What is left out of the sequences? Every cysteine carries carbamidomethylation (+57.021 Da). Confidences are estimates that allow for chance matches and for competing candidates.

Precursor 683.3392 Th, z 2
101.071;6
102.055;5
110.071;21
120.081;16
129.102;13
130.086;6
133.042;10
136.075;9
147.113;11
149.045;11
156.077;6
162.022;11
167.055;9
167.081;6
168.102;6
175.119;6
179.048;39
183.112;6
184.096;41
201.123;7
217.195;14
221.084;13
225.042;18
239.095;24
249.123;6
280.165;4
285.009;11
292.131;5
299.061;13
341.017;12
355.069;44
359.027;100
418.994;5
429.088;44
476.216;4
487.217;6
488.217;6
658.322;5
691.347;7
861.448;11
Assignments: 102.055: a1, 120.081: Imm-F, 129.102: y1-H2O, 130.086: y1-NH3, 133.042: Imm-C(cam), 147.113: y1, 249.123: a2, 487.217: b3-H2O, 691.347: y6, 861.448: y8
Best match: EFK[+100.0160]GLGDCLVK
P(correct): 0.90
Modifications: succinylation on K3; Chemical formula: C60H96N14O20S; Calculated monoisotopic mass: 1364.6646 Da; Error: -0.6 ppm; Bonds covered: 3 of 10; Protein match: ADP/ATP translocase 2 (Slc25a5, P51881); Residues: 153-163; Precursor neutral mass: 1364.664 Da; Residues whose order the peaks leave open: E1-K3, G4-L5, G6-V10

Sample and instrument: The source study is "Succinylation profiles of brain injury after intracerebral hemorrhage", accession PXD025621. Sample source (organism): Mus musculus. Experimental condition: strain: C57BL/6; material: brain tissue; treatment: sham (saline injection); time: 3 days after surgery; extract: succinyllysine-enriched peptides. Proteins were digested with trypsin. The instrument was Q Exactive HF, and the fragmentation method was HCD.